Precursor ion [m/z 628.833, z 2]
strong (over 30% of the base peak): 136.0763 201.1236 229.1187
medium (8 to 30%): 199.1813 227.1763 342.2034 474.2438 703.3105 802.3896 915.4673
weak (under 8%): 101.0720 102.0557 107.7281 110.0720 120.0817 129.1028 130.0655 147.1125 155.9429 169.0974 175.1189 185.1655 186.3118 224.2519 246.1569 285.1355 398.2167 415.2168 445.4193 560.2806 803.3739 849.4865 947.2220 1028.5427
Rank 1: VEILVNDQGNR
Estimated probability: 99%
Modified residues: none; Formula: C52H89N17O19; Matched intensity: 71%; Bonds covered: 6 of 10; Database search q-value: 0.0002; Species: Sordaria macrospora; Order taken from the database: V1-E2, N6-D7, Q8-N10
Peak annotations: 175.1189 = y_1 | 474.2438 = y_4 | 703.3105 = y_6 | 802.3896 = y_7 | 915.4673 = y_8 | 1028.5427 = y_9 | 229.1187 = b_2 | 342.2034 = b_3 | 201.1236 = a_2 | 199.1813 = internal IL-CO | 227.1763 = internal IL | 101.0720 = immonium Q | 102.0557 = immonium E

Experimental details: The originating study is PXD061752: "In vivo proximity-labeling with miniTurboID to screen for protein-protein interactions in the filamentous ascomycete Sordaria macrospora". Organism: Sordaria macrospora. Sample conditions: material: mycelium, biotin affinity-enriched proteins; medium: Biomalt maize medium. Protein digestion was performed with trypsin. Data were collected on Q Exactive HF. Multiply charged fragments may be listed at their singly charged m/z, since the data were charge-deconvoluted.